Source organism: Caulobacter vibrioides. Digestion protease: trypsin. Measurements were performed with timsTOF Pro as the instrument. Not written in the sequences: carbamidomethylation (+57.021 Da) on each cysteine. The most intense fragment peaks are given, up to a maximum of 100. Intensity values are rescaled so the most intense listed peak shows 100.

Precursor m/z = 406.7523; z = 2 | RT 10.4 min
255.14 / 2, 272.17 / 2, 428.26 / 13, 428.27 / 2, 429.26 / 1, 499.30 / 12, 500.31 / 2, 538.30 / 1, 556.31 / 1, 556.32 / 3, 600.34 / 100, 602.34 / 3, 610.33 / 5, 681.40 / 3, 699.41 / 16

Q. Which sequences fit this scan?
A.
1. IVTAGVPR (99%)

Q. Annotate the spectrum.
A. 600.34 -> y6 | 699.41 -> y7 | 428.26 -> y4 | 499.30 -> y5 | 681.40 -> y7-18 | 272.17 -> y2 | 255.14 -> y2-17